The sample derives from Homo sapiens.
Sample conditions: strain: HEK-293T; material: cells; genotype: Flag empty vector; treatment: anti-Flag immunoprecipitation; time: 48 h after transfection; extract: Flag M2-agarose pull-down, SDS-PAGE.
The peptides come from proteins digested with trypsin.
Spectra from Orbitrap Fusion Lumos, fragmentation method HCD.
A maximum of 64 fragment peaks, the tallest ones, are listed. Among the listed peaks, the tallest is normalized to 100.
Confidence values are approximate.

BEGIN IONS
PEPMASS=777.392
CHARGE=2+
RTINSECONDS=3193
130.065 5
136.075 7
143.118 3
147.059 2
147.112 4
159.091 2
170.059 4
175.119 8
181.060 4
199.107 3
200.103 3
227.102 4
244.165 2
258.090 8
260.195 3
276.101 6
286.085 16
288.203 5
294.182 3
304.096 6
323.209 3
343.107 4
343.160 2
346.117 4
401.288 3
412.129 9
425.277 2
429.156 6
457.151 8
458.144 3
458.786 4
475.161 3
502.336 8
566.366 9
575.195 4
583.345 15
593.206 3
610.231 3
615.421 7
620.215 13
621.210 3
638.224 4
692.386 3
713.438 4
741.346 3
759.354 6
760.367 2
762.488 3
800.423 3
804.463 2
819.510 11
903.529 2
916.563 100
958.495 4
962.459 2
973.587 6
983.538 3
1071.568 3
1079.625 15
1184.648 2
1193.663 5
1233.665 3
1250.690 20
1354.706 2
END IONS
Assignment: E(me)C(cam)GNYPGFLTILR, probability 0.90
Formula: C70H108N18O20S; Explained intensity: 62%; Protein: THO complex subunit 2 (THOC2, Q8NI27); Protein positions: 1063-1075; Protein's organism: Homo sapiens; Observed mass: 1552.769 Da
Annotation: 916.563 = y8, 1250.690 = y11, 286.085 = b2-H2O, 1079.625 = y9, 620.215 = b5-H2O, 819.510 = y7, 457.151 = b4-H2O, 175.119 = y1, 502.336 = y4, 136.075 = Imm-Y, 615.421 = y5, 276.101 = a2, 304.096 = b2, 1193.663 = y10, 288.203 = y2, 458.786 = y8++, 638.224 = b5, 343.107 = b3-H2O, 610.231 = a5, 1233.665 = y11-NH3, 475.161 = b4, 762.488 = y6, 401.288 = y3